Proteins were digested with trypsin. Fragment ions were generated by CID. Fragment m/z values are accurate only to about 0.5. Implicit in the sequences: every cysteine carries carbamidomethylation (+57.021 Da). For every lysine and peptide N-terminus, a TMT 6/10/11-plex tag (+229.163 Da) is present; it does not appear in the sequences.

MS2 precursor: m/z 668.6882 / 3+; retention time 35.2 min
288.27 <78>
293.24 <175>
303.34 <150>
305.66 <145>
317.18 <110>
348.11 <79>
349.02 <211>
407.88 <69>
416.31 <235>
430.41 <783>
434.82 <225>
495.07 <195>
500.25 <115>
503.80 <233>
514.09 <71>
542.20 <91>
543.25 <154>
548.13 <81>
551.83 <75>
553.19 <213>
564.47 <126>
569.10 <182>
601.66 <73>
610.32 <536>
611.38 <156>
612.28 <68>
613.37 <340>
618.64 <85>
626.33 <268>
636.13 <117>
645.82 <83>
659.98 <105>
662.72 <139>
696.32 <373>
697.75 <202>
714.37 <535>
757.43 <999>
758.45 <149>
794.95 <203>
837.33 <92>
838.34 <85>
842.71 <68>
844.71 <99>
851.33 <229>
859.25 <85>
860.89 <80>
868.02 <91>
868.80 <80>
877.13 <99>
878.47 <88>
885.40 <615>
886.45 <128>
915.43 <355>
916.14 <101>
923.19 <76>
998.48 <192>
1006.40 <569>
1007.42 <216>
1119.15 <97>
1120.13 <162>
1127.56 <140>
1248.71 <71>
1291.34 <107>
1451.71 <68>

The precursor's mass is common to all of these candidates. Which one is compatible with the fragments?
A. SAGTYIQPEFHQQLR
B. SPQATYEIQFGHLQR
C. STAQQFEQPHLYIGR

Best fit: B

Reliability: 99%
Fragment ions:
mz,ion
305.66,y5^2+
317.18,b1
416.31,y3
500.25,y8^2+
503.80,b7^2+
542.20,b3
553.19,y4
564.47,y9^2+
610.32,y5
611.38,y5 13C
613.37,b4
645.82,y10^2+
662.72,prec-H2O^3+
696.32,y11^2+
697.75,b10^2+
714.37,b5
757.43,y6
758.45,y6 13C
794.95,b12^2+
844.71,y14^2+
851.33,b13^2+
885.40,y7
886.45,y7 13C
915.43,b14^2+
998.48,y8
1006.40,b7
1007.42,b7 13C
1127.56,y9
1451.71,b11